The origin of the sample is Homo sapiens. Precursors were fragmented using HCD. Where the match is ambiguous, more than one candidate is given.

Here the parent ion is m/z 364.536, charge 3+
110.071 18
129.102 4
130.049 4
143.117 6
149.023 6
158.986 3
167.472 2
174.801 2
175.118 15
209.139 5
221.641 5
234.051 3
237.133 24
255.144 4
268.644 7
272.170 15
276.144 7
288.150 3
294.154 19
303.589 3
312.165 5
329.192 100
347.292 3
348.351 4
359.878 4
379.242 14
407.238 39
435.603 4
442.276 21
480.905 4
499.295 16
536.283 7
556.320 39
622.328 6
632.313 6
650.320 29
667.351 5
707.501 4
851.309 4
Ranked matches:
1. HVGLEGGLGPR: 99%
PTMs: none | Intensity explained: 87% | Cleavages seen: 9 of 10 | Protein match: Protein FAM181A (FAM181A, Q8N9Y4) | Taxon: Homo sapiens | Precursor neutral mass: 1090.586 Da | Residues whose order the peaks leave open: H1-V2
Fragment ions: 110.07 imm H, 175.12 y1+, 209.14 a2+, 221.64 y4++, 237.13 b2+, 255.14 y2-NH3+, 268.64 b5++, 272.17 y2+, 276.14 b3-H2O+, 288.15 b6-H2O++, 294.15 b3+, 312.17 y3-NH3+, 329.19 y3+, 379.24 a4+, 407.24 b4+, 442.28 y4+, 499.30 y5+, 536.28 b5+, 556.32 y6+, 622.33 a7+, 632.31 b7-H2O+, 650.32 b7+, 667.35 y7-H2O+